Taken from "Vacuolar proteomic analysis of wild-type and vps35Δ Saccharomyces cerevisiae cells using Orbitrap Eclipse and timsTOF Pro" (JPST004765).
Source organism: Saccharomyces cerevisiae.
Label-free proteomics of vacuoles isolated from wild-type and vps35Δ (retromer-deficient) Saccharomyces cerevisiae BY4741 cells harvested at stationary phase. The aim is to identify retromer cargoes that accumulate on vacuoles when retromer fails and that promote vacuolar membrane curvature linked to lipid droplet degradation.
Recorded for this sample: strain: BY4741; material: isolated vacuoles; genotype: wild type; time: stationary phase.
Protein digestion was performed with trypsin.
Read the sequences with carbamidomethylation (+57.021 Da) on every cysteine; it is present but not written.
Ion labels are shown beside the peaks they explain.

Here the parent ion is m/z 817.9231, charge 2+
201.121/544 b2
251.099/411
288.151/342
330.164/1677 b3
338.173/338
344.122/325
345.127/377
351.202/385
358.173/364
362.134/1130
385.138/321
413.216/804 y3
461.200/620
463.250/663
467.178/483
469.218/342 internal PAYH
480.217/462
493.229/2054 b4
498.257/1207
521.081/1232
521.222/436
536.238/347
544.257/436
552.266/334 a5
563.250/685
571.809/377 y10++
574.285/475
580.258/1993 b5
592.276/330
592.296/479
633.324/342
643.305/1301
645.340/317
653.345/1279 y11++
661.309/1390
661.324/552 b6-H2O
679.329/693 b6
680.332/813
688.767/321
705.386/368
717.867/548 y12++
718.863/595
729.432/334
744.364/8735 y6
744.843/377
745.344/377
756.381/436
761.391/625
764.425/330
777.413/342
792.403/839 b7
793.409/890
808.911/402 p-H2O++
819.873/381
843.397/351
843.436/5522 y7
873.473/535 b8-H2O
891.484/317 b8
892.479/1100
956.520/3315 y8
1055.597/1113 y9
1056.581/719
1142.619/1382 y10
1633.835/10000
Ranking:
- SIEYSVIVPAYHEK (very strong, 99%)
Mods: none
Formula: C76H115N17O23
Calculated monoisotopic mass: 1633.8352 Da
Explained intensity: 50%
Cleavages seen: 8 of 13
From protein: Dolichol-phosphate mannosyltransferase (DPM1, P14020)
Location: 2-15
Species: Saccharomyces cerevisiae
Measured neutral mass: 1633.832 Da
Order taken from the database: S1-I2, P9-Y11, H12-K14